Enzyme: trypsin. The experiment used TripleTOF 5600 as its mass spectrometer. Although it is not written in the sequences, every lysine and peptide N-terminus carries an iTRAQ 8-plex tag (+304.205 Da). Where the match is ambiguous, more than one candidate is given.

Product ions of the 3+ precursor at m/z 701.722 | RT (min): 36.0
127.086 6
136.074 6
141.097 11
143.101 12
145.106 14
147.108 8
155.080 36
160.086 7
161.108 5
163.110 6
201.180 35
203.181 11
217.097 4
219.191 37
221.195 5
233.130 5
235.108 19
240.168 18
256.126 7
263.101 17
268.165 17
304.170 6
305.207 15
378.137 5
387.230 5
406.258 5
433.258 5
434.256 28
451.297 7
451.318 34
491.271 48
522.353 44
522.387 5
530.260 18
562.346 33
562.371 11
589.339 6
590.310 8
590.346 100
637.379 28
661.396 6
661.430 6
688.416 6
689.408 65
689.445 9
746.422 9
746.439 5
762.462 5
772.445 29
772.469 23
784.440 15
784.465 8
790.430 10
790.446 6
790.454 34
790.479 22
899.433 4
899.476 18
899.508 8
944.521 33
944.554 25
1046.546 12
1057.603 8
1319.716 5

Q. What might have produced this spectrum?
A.
- EGVVTPGIFDFDAK (confident)

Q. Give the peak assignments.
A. int(PG-CO) 127.086 | int(PG) 155.080 | int(FD-CO) 235.108 | int(TPG) 256.126 | int(FD) 263.101 | int(PGI) 268.165 | a1+ 406.258 | b1+ 434.256 | y1+ 451.318 | b2+ 491.271 | y2+ 522.353 | int(PGIFD) 530.260 | a3+ 562.346 | b3+ 590.346 | y3+ 637.379 | b4+ 689.408 | a5+ 762.462 | b5-H2O+ 772.445 | y4+ 784.440 | b5+ 790.454 | y5+ 899.476 | b7+ 944.521 | y6+ 1046.546 | b8+ 1057.603 | b10+ 1319.716

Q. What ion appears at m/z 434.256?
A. The signal at m/z 434.256 is annotated b1+: the first residue (E), charge 1+.

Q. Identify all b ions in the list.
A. b1, b2, b3, b4, b5, b7, b8 and b10.

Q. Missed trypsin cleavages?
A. Missed cleavages: none.

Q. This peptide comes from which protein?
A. TldD/PmbA family protein (TEU_09305, A0A097QVL2), residues 175 to 188.